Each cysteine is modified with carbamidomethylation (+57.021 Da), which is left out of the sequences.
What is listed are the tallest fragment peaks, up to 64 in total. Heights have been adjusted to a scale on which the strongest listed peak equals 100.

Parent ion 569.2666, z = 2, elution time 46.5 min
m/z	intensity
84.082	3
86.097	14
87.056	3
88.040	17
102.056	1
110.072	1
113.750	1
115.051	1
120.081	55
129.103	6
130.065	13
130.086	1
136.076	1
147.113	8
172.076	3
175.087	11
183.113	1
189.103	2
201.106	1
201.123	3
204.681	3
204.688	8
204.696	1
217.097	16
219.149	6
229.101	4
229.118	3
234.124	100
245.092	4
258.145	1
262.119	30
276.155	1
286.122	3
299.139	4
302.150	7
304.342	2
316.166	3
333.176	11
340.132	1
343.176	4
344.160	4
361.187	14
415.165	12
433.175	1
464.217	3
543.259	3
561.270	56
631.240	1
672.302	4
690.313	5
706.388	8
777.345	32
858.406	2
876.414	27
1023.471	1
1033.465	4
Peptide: NFVSEPMGEK
Estimated confidence: 0.99
Modifications: none; Elemental formula: C49H76N12O17S; Precursor mass error: +1.3 ppm; Bonds covered: 8 of 9; Precursor neutral mass: 1136.519 Da
Ions assigned: y1 147.113, y2 276.155, y3 333.176, y4 464.217, y5 561.270, y6 690.313, y7 777.345, y8 876.414, b2 262.119, b3 361.187, y1-H2O 129.103, y1-NH3 130.086, y2-H2O 258.145, y5-H2O 543.259, y6-H2O 672.302, y8-H2O 858.406, b2-NH3 245.092, b3-H2O 343.176, b3-NH3 344.160, a1 87.056, a2 234.124, int. PM-CO 201.106, int. PM 229.101, int. PMG 286.122, int. EPMG 415.165, imm. K-NH3 84.082, imm. E 102.056, imm. F 120.081

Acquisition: Proteins were proteolysed with trypsin. Instrument: Q Exactive.